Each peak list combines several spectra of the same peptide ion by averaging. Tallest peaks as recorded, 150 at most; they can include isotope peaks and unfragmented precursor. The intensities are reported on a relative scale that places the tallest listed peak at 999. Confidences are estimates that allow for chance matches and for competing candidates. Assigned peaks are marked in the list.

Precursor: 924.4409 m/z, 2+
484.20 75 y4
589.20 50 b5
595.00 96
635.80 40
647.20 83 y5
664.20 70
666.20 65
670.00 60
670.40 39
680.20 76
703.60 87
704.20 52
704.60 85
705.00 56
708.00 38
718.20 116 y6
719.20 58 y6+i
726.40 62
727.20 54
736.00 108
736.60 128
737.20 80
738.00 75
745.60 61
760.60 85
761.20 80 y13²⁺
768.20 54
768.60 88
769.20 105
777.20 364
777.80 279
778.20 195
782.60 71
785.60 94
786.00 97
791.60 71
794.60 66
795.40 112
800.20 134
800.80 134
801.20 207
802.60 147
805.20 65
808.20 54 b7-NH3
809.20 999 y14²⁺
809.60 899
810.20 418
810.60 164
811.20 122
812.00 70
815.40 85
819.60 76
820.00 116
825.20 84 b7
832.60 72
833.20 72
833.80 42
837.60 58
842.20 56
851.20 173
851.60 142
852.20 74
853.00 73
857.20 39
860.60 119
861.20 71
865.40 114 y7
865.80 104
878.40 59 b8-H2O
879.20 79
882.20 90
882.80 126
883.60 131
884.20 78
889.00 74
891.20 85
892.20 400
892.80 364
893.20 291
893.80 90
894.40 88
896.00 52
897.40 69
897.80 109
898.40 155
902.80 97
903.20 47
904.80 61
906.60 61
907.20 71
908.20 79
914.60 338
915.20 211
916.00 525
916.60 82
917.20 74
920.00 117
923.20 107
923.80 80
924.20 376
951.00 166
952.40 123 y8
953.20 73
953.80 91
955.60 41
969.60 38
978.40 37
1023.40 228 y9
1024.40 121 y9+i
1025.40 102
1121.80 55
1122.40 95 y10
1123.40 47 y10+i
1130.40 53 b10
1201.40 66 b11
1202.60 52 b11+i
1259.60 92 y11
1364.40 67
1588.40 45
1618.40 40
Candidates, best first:
* TEPNM(ox)HVASFAYSHIK, high, 99%
PTMs: oxidation on M5; Calculated monoisotopic mass: 1846.8672 Da; Explained intensity: 18%; Bonds covered: 10 of 15; Stretches of unproven order: T1-E2, N4-M5, S13-K16

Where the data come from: The sample was taken from Danio rerio. Fragmentation mode: CID. MS2 resolution: low (0.5 m/z tolerance).